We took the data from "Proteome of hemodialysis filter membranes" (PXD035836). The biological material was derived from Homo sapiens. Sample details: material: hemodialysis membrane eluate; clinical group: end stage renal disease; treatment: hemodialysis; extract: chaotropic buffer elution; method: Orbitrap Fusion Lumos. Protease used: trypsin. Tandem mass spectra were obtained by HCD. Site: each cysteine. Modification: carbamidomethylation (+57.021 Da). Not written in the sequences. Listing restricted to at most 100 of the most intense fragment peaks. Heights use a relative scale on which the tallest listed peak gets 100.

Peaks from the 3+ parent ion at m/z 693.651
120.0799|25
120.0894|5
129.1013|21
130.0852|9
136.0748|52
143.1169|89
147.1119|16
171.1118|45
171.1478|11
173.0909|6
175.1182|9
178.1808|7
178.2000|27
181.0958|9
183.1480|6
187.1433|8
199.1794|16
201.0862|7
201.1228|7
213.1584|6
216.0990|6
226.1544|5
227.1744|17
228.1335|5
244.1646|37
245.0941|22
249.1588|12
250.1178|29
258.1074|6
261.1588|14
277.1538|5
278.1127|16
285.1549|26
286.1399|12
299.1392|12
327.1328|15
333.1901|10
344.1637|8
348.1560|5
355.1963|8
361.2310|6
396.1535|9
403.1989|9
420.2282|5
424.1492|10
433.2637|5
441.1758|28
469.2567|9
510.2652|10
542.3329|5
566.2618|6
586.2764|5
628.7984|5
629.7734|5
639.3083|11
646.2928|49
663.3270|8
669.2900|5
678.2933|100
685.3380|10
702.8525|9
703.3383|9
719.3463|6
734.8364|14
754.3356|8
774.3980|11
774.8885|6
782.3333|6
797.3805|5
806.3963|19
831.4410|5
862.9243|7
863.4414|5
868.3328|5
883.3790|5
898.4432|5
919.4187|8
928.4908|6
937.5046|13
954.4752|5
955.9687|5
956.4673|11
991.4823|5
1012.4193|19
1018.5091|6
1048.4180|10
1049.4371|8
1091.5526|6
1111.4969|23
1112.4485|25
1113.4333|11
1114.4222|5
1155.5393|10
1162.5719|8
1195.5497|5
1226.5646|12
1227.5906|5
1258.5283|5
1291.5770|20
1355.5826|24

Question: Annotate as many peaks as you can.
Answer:
| m/z | ion |
|---|---|
| 129.10 | y1-H2O |
| 130.09 | y1-NH3 |
| 136.07 | imm. Y |
| 143.12 | a2 |
| 147.11 | y1 |
| 171.11 | b2 |
| 226.15 | y2-H2O |
| 244.16 | y2 |
| 285.15 | b3 |
| 344.16 | int. PM[Oxidation]V |
| 355.20 | y3-H2O |
| 396.15 | int. EHE |
| 441.18 | int. NYY |
| 510.27 | y4 |
| 629.77 | y10 2+ |
| 639.31 | y5 |
| 646.29 | y11-CH4SO 2+ |
| 669.29 | y11-H2O 2+ |
| 678.29 | y11 2+ |
| 734.84 | y12 2+ |
| 754.34 | y6 |
| 883.38 | y7 |
| 1012.42 | y8 |
| 1111.50 | y9 |
| 1258.53 | y10 |
| 1291.58 | y11-CH4SO |
| 1355.58 | y11 |

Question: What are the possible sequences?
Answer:
1) GLNYYLPM[Oxidation]VEEDEHEPK | confident

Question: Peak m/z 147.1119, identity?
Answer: The peak at m/z 147.1119 comes from y1, that is, the last residue (K), charge 1+.

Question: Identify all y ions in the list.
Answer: y1, y2, y4, y5, y6, y7, y8, y9, y10, y11 and y12.